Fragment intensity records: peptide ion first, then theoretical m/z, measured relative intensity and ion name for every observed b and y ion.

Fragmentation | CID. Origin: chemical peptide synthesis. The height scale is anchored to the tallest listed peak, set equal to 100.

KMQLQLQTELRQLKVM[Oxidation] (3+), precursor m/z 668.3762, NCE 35
197.112 1 y3^2
251.146 1 b4^2
260.143 4 b2
265.122 8 y2
315.176 1 b5^2
371.718 1 b6^2
388.201 3 b3
393.217 5 y3
395.734 1 y6^2
452.276 27 y7^2
486.271 2 b8^2
501.285 4 b4
506.301 3 y4
516.797 3 y8^2
550.792 1 b9^2
567.321 8 y9^2
629.344 6 b5
631.350 11 y10^2
634.359 3 y5
685.385 4 b11^2
687.892 6 y11^2
742.428 6 b6
749.414 5 b12^2
751.922 25 y12^2
790.460 10 y6
805.956 21 b13^2
808.464 44 y13^2
870.003 52 b14^2
870.487 52 b7
872.493 60 y14^2
903.544 3 y7
919.538 32 b15^2
938.013 100 y15^2
971.534 1 b8
1032.587 1 y8
1100.577 8 b9
1133.635 2 y9
1213.661 1 b10
1261.693 2 y10
1374.777 1 y11

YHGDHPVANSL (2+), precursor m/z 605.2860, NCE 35
219.134 9 y2
301.130 57 b2
305.622 1 b5^2
333.177 7 y3
354.148 1 b6^2
358.151 5 b3
369.201 5 y7^2
404.214 13 y4
439.201 11 b8^2
455.225 3 y9^2
473.178 12 b4
496.223 72 b9^2
503.282 3 y5
523.754 22 y10^2
539.739 100 b10^2
600.335 2 y6
610.237 7 b5
707.290 3 b6
737.394 7 y7
806.358 49 b7
852.421 3 y8
877.395 31 b8
909.442 58 y9
991.438 16 b9
1046.501 1 y10
1078.470 2 b10

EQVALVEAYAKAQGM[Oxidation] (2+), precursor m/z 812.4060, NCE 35
258.108 6 b2
351.133 21 y3
357.177 9 b3
422.170 40 y4
428.205 12 y8^2
428.214 12 b4
541.298 39 b5
542.261 28 y10^2
550.265 93 y5
621.302 100 y6
634.321 11 y12^2
637.343 9 b12^2
640.366 58 b6
701.372 47 b13^2
729.883 41 b14^2
747.885 17 y14^2
769.409 73 b7
784.366 82 y7
840.446 39 b8
855.403 60 y8
984.445 70 y9
1003.509 38 b9
1074.547 53 b10
1083.514 38 y10
1196.598 8 y11
1202.642 18 b11
1267.635 6 y12
1273.679 13 b12
1366.703 3 y13
1401.737 40 b13
1458.759 6 b14
1494.762 1 y14

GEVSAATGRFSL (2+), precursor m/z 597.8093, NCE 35
187.071 4 b2
219.134 19 y2
286.140 11 b3
340.690 1 y6^2
366.202 15 y3
373.172 9 b4
376.208 1 y7^2
415.212 3 b9^2
444.209 13 b5
455.243 2 y9^2
488.746 6 b10^2
504.777 30 y10^2
515.246 23 b6
522.303 18 y4
532.262 100 b11^2
569.299 22 y11^2
579.325 100 y5
616.294 20 b7
673.315 9 b8
680.373 46 y6
751.410 54 y7
822.447 15 y8
829.416 28 b9
909.479 23 y9
976.485 30 b10
1063.517 7 b11